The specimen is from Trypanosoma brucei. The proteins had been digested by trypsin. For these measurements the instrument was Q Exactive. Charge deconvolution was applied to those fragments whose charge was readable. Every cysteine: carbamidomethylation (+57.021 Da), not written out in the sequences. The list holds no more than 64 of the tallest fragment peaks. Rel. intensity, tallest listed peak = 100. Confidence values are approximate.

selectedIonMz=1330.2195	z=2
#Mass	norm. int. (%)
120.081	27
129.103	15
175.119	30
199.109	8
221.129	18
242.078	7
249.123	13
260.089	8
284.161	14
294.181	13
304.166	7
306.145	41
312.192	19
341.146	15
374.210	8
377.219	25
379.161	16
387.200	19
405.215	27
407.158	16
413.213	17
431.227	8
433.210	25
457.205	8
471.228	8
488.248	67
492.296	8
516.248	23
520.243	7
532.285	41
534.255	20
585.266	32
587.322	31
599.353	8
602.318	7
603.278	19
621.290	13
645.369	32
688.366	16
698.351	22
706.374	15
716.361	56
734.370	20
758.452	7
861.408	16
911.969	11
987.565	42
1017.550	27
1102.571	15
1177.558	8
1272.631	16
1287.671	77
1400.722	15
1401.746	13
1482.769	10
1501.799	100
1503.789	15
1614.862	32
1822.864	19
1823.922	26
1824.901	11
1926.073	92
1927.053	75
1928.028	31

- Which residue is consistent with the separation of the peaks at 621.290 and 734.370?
  Observed difference: 113.080. Matching residue: leucine or isoleucine (L/I). Residue mass: 113.084.

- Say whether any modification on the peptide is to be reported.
  No, none.

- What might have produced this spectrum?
  TFGVESIPTLITINADTGAIIGTQAR
Certainty: near certain, 99%

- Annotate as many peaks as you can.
  y15+ 1501.799, y19+ 1926.073, y13+ 1287.671, b7-H2O+ 716.361, y10+ 987.565, b3+ 306.145, y5+ 532.285, y6+ 645.369, y16+ 1614.862, y1+ 175.119, immonium F 120.081, b4+ 405.215, internal FGVE 433.210, a4+ 377.219, b5-H2O+ 516.248, b7+ 734.370, b5+ 534.255, internal IPT 312.192, b6-H2O+ 603.278, b4-H2O+ 387.200, a2+ 221.129, y11+ 1102.571, a7+ 706.374, internal IPT-H2O 294.181, b2+ 249.123, b6+ 621.290, y3+ 374.210, internal PT 199.109, internal FGV 304.166, y7+ 758.452

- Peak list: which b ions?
  b2, b3, b4, b5, b6 and b7.

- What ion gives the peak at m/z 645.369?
  That's y6+ at m/z 645.369, in other words the last 6 residues (IGTQAR), charge 1+.